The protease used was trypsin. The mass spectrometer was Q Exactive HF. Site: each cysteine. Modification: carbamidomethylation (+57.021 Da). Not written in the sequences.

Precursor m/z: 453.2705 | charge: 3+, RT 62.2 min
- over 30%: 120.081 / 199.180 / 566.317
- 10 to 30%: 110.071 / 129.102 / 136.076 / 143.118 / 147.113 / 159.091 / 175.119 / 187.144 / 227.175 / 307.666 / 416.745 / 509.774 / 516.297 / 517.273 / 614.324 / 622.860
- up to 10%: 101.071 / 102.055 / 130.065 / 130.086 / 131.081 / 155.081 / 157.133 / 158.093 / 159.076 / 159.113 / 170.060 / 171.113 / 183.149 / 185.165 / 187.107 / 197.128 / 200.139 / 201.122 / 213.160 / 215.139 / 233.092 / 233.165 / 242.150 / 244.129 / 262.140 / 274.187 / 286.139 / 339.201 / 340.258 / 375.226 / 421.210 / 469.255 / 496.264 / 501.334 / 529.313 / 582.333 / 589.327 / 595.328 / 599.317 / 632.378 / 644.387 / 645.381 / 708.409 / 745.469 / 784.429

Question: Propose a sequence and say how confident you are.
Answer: LILGEFRPSIGR (secure, 99%)

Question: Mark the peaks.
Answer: 175.119 [y1], 529.313 [y5], 416.745 [y7++], 509.774 [y9++], 566.317 [y10++], 622.860 [y11++], 227.175 [b2], 340.258 [b3], 158.093 [y1-NH3], 199.180 [a2], 102.055 [imm E], 120.081 [imm F]

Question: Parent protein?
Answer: Uncharacterized protein (A0A7M7G425), residues 458 to 469.

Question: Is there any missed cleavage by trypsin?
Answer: No.